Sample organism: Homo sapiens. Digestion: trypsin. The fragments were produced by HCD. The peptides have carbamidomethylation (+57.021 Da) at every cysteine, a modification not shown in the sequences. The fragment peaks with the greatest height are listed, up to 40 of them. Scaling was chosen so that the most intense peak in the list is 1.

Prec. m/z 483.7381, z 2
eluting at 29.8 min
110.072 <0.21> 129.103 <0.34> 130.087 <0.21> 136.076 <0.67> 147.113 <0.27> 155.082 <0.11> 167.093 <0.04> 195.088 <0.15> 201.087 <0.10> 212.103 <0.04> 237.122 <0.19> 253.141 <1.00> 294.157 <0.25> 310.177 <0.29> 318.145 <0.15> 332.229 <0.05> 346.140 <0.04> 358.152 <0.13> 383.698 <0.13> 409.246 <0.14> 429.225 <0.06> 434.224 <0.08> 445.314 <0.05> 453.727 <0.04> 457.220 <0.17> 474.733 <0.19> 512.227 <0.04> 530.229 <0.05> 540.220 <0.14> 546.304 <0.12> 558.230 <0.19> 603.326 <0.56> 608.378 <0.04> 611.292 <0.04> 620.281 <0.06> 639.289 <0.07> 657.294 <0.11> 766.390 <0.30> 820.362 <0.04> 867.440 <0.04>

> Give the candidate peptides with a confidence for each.
[Acetyl]-GTYGHVYK
Est. probability: 99%

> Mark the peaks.
y1+ +K = 147.113; y2+ +Y = 310.177; y3+ +V = 409.246; y4+ +H = 546.304; y5+ +G = 603.326; y6+ +Y = 766.390; y6++ = 383.698; y7+ +T = 867.440; y7++ = 434.224; b2+ +[Acetyl]-GT = 201.087; b5+ +YGH = 558.230; b6+ +V = 657.294; b7+ +Y = 820.362; y1-H2O+ = 129.103; y1-NH3+ = 130.087; b3-H2O+ = 346.140; b5-H2O+ = 540.220; b6-H2O+ = 639.289; prec-H2O++ = 474.733; GH-CO internal = 167.093; GH internal = 195.088; GHV internal = 294.157; YGH internal = 358.152; YGHV internal = 457.220; imm(H) = 110.072; imm(Y) = 136.076

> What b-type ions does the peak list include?
b2, b5, b6 and b7.

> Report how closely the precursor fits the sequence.
Since the calculated m/z is 483.7376, the error works out to +1.0 ppm.

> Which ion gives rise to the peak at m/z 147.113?
mz=147.113; ion=y1+; description=the last residue (K), charge 1+

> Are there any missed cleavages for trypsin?
Missed sites: 0.